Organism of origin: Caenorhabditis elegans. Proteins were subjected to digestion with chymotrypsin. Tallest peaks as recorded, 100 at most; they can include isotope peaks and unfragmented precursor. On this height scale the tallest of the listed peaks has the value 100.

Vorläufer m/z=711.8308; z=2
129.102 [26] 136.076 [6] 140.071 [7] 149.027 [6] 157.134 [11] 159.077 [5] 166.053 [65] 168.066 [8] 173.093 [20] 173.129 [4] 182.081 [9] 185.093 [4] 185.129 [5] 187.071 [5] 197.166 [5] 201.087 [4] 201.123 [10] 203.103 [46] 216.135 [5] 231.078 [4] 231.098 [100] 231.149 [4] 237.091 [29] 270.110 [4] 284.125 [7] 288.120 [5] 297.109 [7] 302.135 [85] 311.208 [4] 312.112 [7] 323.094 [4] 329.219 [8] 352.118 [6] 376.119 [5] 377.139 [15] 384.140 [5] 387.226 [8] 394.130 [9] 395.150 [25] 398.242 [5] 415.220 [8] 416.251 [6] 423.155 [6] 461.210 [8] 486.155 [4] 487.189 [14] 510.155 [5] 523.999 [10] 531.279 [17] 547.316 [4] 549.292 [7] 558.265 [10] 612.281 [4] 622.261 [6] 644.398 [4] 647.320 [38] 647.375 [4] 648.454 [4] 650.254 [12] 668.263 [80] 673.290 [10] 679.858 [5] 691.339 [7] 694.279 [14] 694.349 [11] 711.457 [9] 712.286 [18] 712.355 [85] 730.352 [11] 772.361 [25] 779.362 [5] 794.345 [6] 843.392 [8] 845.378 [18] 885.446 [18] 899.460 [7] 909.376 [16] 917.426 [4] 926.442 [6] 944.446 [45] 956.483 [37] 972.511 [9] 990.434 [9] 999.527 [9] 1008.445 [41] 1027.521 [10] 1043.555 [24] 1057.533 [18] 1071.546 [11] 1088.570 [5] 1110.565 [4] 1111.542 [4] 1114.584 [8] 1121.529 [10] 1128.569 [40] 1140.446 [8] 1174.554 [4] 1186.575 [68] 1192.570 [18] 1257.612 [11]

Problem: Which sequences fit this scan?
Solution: TEAIVDRNTADAM(+15.99)
ID confidence: near certain, 99%
Other contenders: none found

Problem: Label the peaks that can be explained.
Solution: 166.05 is y1+; 237.09 is y2+; 352.12 is y3+; 423.16 is y4+; 794.35 is y7+; 909.38 is y8+; 1008.45 is y9+; 1121.53 is y10+; 1192.57 is y11+; 231.10 is b2+; 302.14 is b3+; 415.22 is b4+; 899.46 is b8+; 1071.55 is b10+; 1186.58 is b11+; 1257.61 is b12+; 173.09 is y2-CH4SO+; 288.12 is y3-CH4SO+; 730.35 is y7-CH4SO+; 845.38 is y8-CH4SO+; 944.45 is y9-CH4SO+; 990.43 is y9-H2O+; 1057.53 is y10-CH4SO+; 1128.57 is y11-CH4SO+; 1174.55 is y11-H2O+; 284.13 is b3-H2O+; 203.10 is a2+; 387.23 is a4+; 1043.56 is a10+

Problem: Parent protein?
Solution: ATPase family AAA domain-containing protein 3 (atad-3, Q20748), residues 549 to 561.